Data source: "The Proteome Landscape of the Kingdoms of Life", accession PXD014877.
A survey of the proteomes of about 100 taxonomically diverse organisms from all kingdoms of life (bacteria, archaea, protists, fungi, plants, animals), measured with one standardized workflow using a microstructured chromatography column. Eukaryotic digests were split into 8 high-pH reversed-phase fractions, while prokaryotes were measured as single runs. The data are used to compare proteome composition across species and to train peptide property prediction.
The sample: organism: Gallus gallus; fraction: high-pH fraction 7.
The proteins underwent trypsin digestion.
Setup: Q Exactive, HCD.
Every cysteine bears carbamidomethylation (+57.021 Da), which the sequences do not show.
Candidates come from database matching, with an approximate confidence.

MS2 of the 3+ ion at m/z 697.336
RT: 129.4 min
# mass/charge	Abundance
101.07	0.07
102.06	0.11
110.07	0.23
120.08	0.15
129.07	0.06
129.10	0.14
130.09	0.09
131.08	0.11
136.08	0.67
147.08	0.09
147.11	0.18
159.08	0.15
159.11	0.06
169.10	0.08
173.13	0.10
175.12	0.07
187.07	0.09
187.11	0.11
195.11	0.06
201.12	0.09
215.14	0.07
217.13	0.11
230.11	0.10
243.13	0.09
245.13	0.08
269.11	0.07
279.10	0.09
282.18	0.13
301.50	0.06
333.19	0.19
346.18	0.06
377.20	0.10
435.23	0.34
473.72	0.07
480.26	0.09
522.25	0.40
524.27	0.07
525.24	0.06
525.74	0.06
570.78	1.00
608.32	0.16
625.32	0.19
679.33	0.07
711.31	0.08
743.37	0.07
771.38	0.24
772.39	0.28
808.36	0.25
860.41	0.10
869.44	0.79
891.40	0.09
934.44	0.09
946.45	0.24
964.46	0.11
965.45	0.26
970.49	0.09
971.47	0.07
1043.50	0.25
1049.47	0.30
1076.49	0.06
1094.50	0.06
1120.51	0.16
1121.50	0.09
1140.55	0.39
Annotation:
147.11,y1+
377.20,y3+
524.27,y4+
625.32,y5+
772.39,y6+
869.44,y7+
435.23,y7++
970.49,y8+
159.08,b2+
230.11,b3+
480.26,b5+
608.32,b7+
771.38,b8+
934.44,b9+
1049.47,b10+
525.24,b10++
1120.51,b11+
129.10,y1-H2O+
130.09,y1-NH3+
131.08,a2+
101.07,internal-GA-CO
129.07,internal-GA
187.07,internal-DA
217.13,internal-PF-CO
245.13,internal-PF
279.10,internal-YD
346.18,internal-TPF
102.06,imm(E)
110.07,imm(H)
120.08,imm(F)
136.08,imm(Y)
Top hit: SAALHGAYYDATPFTFTEK, probability 99%
Modified residues: none
Molecular formula: C97H136N22O30
Theoretical neutral mass: 2088.9793 Da
Cleavages seen: 14 of 18
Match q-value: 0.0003
From protein: DNA-directed RNA polymerase subunit beta (POLR1B, A0A8V0Z9Q2)
Position in protein: 960-978
Species: Gallus gallus